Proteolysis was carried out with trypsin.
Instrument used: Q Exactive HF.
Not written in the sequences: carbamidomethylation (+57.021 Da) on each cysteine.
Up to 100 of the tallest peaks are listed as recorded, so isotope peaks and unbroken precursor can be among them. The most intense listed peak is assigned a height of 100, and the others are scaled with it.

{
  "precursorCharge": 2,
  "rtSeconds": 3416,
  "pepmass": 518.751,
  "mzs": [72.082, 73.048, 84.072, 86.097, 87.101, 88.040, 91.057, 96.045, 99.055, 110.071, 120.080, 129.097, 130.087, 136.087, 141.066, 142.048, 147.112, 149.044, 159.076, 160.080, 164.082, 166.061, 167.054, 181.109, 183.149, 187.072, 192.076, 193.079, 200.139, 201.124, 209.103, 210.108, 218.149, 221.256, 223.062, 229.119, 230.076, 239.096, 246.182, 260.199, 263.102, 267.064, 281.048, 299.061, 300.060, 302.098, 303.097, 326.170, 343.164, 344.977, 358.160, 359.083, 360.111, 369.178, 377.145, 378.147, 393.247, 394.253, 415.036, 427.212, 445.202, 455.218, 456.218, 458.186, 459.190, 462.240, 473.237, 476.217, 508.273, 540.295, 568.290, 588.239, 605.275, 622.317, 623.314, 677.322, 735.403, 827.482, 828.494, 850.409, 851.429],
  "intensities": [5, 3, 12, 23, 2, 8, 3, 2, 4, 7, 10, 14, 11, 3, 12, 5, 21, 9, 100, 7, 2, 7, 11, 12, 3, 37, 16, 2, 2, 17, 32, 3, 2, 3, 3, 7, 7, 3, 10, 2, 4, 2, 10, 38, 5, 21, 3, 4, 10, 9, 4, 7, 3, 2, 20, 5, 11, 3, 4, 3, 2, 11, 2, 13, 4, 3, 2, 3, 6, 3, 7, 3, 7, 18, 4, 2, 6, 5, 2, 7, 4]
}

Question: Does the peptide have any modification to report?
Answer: No, there is none to report.

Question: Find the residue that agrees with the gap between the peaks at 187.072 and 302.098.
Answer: For a gap of 115.026, the match is aspartate (D), with residue mass 115.027.

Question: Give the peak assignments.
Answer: 72.082 V immonium, 86.097 L/I immonium, 87.101 L/I immonium M+1, 88.040 a1, 120.080 F immonium, 130.087 y1-NH3, 147.112 y1, 159.076 a2, 160.080 a2 M+1, 187.072 b2, 201.124 internal-DI-CO, 229.119 internal-DI, 230.076 internal-ND, 246.182 y2, 263.102 internal-DF, 302.098 b3, 377.145 internal-NDF, 378.147 internal-NDF M+1, 393.247 y3, 394.253 y3 M+1, 458.186 internal-DIND, 459.190 internal-DIND M+1, 508.273 y4, 622.317 y5, 735.403 y6

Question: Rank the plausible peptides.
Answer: DADINDFVK - confident

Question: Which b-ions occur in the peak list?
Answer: b2 and b3.